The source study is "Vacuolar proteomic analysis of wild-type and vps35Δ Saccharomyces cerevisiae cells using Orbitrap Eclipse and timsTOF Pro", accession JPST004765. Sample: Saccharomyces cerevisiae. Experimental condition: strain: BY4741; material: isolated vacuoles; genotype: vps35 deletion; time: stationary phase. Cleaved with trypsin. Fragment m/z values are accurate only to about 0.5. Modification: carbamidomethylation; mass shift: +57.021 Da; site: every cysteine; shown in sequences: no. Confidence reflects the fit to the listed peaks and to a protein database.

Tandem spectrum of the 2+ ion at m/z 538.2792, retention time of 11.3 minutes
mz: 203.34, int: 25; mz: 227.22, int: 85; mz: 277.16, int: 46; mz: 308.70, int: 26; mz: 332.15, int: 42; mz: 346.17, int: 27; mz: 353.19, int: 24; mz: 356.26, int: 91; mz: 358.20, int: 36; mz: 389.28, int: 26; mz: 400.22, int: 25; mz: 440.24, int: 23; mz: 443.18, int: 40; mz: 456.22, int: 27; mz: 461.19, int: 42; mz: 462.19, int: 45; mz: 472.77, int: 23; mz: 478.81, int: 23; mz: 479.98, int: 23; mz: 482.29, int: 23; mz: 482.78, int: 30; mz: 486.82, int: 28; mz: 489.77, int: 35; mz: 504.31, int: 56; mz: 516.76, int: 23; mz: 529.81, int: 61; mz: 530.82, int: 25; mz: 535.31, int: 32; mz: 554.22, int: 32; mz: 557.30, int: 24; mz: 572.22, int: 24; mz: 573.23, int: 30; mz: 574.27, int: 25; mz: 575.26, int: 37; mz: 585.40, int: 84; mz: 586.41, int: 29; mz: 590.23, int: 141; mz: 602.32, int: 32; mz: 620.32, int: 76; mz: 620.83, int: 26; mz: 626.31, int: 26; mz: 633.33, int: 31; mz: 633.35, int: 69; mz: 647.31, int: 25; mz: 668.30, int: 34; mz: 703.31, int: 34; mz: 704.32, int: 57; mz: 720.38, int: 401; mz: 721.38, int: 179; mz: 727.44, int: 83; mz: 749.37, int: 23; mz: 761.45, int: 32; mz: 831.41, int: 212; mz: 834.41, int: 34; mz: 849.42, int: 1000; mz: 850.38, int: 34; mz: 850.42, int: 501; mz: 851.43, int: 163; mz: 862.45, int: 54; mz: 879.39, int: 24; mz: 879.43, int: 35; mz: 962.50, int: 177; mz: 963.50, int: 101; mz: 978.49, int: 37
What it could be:
- LIESEDELK (high)
Molecular formula: C46H78N10O19 | Calculated monoisotopic mass: 1074.5445 Da | Precursor mass error: -0.6 ppm | Matched intensity: 51% | Cleavages seen: 6 of 8 | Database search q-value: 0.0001 | Source protein: Spindle pole body component 110 (SPC110, P32380) | Species: Saccharomyces cerevisiae | Measured neutral mass: 1074.544 Da | Order not shown by the fragments: E7-K9
Peak labels: 227.22 b2, 356.26 b3, 389.28 y3, 504.31 y4, 554.22 b5-H2O, 633.35 y5, 703.31 y6-NH3, 720.38 y6, 721.38 y6 M+1, 831.41 y7-H2O, 849.42 y7, 850.38 y7 M+1, 962.50 y8, 963.50 y8 M+1